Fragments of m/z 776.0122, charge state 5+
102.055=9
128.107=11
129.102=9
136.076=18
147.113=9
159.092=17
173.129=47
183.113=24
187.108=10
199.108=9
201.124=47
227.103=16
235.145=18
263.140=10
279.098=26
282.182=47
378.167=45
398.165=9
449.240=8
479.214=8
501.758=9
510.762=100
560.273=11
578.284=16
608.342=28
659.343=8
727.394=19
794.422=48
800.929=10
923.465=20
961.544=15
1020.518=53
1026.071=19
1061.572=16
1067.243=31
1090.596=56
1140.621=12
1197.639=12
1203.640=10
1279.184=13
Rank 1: VTVYDVPANDLIAKLAEKLKEMGVEEPEWTNFVK
Chance of being right: 0.60
Matched peaks:
  102.055 imm E
  129.102 y1-H2O
  136.076 imm Y
  147.113 y1
  159.092 imm W
  173.129 a2
  183.113 b2-H2O
  199.108 internal-EP-CO
  201.124 b2
  227.103 internal-EP
  235.145 internal-VY-CO
  263.140 internal-VY
  279.098 internal-YD
  282.182 b3-H2O
  378.167 internal-VYD
  398.165 internal-PAND
  479.214 internal-TVYD
  501.758 y8-H2O++
  510.762 y8++
  560.273 b5-H2O
  578.284 b5
  608.342 y5
  659.343 b6-H2O
  794.422 y6
  923.465 y7
  1020.518 y8

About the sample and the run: Organisms in this study: Nitratidesulfovibrio vulgaris str. Hildenborough and Methanococcus maripaludis S2. The sample: treatment: monoculture; material: whole cells; medium: CCMA medium, anaerobic, 37 °C; time: stationary phase. Digestion: trypsin. MS/MS on Orbitrap Exploris 480, fragmentation by HCD.